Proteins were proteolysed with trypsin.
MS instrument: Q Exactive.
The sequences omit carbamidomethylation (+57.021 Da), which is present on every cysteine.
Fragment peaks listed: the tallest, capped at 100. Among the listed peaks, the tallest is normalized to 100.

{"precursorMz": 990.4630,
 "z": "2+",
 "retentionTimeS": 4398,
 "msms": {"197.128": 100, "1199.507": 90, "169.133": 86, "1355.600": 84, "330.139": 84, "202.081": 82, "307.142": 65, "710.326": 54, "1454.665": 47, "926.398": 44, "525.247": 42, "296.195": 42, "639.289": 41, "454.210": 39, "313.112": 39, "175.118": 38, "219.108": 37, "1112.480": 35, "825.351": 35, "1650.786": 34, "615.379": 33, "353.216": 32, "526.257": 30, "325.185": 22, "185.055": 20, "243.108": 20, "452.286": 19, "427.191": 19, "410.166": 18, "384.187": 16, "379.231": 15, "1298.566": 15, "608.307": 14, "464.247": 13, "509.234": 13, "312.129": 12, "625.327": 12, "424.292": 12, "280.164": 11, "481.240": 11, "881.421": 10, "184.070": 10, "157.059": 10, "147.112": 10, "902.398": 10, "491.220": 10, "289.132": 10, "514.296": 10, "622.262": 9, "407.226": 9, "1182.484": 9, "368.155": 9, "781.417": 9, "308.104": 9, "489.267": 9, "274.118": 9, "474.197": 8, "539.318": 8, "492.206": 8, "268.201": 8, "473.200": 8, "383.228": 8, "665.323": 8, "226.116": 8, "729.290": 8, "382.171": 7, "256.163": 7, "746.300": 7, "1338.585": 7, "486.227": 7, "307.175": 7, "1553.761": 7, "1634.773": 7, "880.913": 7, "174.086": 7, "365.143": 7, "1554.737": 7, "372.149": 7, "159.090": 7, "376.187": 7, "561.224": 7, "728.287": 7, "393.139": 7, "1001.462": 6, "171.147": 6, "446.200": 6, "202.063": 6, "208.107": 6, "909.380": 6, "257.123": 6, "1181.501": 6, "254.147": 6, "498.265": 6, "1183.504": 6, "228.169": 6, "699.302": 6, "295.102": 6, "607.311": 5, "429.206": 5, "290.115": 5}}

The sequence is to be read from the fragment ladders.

Precursor m/z 990.4630 at 2+ works out to 1978.911 Da neutral mass.

Reading from the C-terminal end, the y series starts at water plus a proton (19.018):
y1 147.112: +128.094 = K
y2 307.142: +160.030 = C(+57.02)
y3 454.210: +147.068 = F
y4 525.247: +71.037 = A
y5 639.289: +114.042 = N
y6 710.326: +71.037 = A
y7 825.351: +115.025 = D
y8 926.398: +101.047 = T
y9 1112.480: +186.082 = W
y10 1199.507: +87.027 = S
y11 1298.566: +99.059 = V
y12 1355.600: +57.034 = G
y13 1454.665: +99.065 = V
y15 1650.786: +196.121 = a gap consistent with P + V
Difference between MH+ and the last y ion: 329.13 = an unassigned stretch

Here is the b series, read from the N-terminus and starting from a proton (1.007):
b2 202.081: +201.074 = a gap consistent with N + S
b3 330.139: +128.058 = Q
b4 427.191: +97.052 = P
b5 526.257: +99.066 = V
b6 625.327: +99.070 = V
b(n) 781.417: +156.090 = a gap consistent with R, or G + V

These singly charged ions give only part of the sequence: [201.074 Da]QPVVGVSWTDANAFCK.

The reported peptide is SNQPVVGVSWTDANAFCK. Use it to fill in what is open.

201.074 Da is SN, whose residues add up to 201.075.
The whole peptide comes to 1978.921 Da, against 1978.911 measured.

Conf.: high
Labelled peaks:
* 147.112 = y1
* 159.090 = Imm-W
* 169.133 = int PV-CO
* 174.086 = a2
* 184.070 = b2-H2O
* 185.055 = b2-NH3
* 197.128 = int PV
* 202.081 = b2
* 226.116 = int QP
* 243.108 = int NQ
* 256.163 = int VVG
* 257.123 = int ANA
* 274.118 = int SW
* 289.132 = y2-H2O
* 290.115 = y2-NH3
* 296.195 = int PVV
* 307.142 = y2
* 308.104 = int FC
* 312.129 = b3-H2O
* 313.112 = b3-NH3
* 325.185 = int QPV
* 330.139 = b3
* 353.216 = int PVVG
* 372.149 = int DANA
* 410.166 = b4-NH3
* 427.191 = b4
* 452.286 = int PVVGV
* 454.210 = y3
* 474.197 = int WTDA
* 498.265 = a5
* 509.234 = b5-NH3
* 525.247 = y4
* 526.257 = b5
* 539.318 = int PVVGVS
* 607.311 = b6-H2O
* 608.307 = b6-NH3
* 622.262 = y5-NH3
* 625.327 = b6
* 639.289 = y5
* 665.323 = b7-NH3
* 710.326 = y6
* 781.417 = b8
* 825.351 = y7
* 880.913 = y16-H2O(2+)
* 881.421 = y16-NH3(2+)
* 909.380 = y8-NH3
* 926.398 = y8
* 1112.480 = y9
* 1181.501 = y10-H2O
* 1182.484 = y10-NH3
* 1199.507 = y10
* 1298.566 = y11
* 1355.600 = y12
* 1454.665 = y13
* 1650.786 = y15